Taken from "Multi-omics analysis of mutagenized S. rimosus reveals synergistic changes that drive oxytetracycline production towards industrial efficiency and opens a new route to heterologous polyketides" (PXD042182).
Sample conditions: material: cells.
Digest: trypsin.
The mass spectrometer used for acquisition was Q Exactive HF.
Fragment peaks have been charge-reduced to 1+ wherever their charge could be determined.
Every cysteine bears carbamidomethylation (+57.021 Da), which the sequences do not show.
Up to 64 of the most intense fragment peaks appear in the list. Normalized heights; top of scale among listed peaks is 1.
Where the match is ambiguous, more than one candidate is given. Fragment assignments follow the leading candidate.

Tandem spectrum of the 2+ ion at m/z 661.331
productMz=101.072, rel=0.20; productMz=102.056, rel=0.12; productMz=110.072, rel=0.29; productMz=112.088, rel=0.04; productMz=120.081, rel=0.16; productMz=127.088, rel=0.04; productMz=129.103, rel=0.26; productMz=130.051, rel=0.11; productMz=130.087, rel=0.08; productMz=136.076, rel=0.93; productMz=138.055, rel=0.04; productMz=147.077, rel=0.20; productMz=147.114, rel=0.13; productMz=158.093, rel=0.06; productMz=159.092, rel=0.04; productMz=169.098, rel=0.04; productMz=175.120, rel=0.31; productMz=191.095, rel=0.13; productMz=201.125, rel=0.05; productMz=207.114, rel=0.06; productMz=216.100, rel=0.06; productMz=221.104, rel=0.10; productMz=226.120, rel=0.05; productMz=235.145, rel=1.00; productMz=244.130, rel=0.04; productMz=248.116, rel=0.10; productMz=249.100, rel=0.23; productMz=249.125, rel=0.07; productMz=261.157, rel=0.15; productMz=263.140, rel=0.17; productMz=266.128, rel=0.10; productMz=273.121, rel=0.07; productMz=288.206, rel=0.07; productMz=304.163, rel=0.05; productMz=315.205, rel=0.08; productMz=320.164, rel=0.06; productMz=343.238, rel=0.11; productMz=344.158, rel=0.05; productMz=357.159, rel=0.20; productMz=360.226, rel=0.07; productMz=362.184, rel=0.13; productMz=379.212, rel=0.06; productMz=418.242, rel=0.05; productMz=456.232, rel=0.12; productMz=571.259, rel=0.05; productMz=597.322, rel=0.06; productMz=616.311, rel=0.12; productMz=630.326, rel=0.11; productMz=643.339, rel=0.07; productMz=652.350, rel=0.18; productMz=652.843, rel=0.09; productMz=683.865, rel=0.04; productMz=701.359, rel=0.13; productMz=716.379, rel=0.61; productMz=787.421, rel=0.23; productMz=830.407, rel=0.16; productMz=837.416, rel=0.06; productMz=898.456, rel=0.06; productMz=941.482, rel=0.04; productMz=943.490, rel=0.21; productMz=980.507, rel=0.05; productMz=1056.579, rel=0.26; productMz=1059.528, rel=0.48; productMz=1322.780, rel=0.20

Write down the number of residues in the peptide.
12 residues in total.

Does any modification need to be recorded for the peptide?
No, nothing to report.

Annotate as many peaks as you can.
y(1) +K (147.114) | y(2) +N (261.157) | y(3) +V (360.226) | y(6) +PCV (716.379) | y(7) +A (787.421) | y(10) +GSQ (1059.528) | b(2) +YV (263.140) | b(3) +G (320.164) | y(1)-H2O (129.103) | y(1)-NH3 (130.087) | y(2)-NH3 (244.130) | y(8)-NH3 (898.456) | a(2) (235.145) | internal-AP (169.098) | internal-SQ (216.100) | internal-GSQ (273.121) | internal-GSQA (344.158) | internal-PCV (357.159) | internal-PCVV (456.232) | imm Q (101.072) | imm Y (136.076)

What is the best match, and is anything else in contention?
* YVGSQAPCVVNK (prob. 99%)

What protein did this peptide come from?
Rv2525c-like glycoside hydrolase-like domain-containing protein (SRIMR7_18870, A0ABY3Z380), residues 112 to 123.

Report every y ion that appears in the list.
y1, y2, y3, y6, y7 and y10.

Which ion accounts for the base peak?
m/z 235.145 is labelled a(2), which refers to the first 2 residues (YV), charge 1+, minus CO.

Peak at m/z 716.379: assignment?
The peak at m/z 716.379 is assigned to y(6), which represents the last 6 residues (PCVVNK), charge 1+.